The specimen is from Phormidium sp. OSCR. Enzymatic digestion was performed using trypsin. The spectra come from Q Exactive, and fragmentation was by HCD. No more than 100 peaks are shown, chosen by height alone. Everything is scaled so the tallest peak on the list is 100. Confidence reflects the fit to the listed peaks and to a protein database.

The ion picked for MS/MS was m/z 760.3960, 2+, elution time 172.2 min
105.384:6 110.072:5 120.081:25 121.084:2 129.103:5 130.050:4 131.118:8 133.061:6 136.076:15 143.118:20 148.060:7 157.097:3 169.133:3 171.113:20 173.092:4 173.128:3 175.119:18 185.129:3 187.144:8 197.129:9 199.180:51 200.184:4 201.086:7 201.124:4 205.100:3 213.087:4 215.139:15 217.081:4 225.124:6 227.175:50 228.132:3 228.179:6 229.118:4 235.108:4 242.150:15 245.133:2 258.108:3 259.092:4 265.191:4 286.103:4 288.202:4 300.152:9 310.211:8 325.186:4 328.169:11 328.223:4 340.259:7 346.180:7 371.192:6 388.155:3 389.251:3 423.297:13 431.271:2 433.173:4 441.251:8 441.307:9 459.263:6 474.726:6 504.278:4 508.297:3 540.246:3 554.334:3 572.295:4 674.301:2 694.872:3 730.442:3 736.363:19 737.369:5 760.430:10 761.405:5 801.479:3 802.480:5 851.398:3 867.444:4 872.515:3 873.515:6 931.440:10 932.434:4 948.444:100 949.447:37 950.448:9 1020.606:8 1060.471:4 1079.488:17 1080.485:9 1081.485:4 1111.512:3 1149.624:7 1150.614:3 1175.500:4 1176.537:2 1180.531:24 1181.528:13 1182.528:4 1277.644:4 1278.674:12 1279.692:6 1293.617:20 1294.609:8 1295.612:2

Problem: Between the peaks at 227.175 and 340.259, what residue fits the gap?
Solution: Observed difference: 113.084. Matching residue: leucine or isoleucine (L/I). Residue mass: 113.084.

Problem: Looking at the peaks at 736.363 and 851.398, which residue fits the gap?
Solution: Gap: 115.035 | Match: aspartate (D) | Residue mass: 115.027

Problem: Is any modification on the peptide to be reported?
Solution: No reportable modification.

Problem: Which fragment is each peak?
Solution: y1 +R (175.119) | y4 +SLE (504.278) | y6 +TM (736.363) | y7 +D (851.398) | y8 +P (948.444) | y8^2 (474.726) | y9 +M (1079.488) | y9^2 (540.246) | y10 +T (1180.531) | y11 +L (1293.617) | b2 +LI (227.175) | b3 +L (340.259) | b4 +T (441.307) | b4-18 (423.297) | b5-18 (554.334) | a2 (199.180) | internal SL-28 (173.128) | internal LT-28 (187.144) | internal LT-18 (197.129) | internal SL (201.124) | internal PD (213.087) | internal LT (215.139) | internal DT (217.081) | internal ILT-18 (310.211) | internal LTM-18 (328.169) | internal ILT (328.223) | internal LTM (346.180) | internal ILTM (459.263) | a2 iso1 (200.184) | b2 iso1 (228.179) | y6 iso1 (737.369) | y8 iso1 (949.447) | y8 iso2 (950.448) | y9 iso1 (1080.485) | y9 iso2 (1081.485) | y10 iso1 (1181.528) | y10 iso2 (1182.528)

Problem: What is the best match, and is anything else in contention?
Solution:
- LILTMPDTMSLER, near certain

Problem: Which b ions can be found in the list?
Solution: b2, b3 and b4.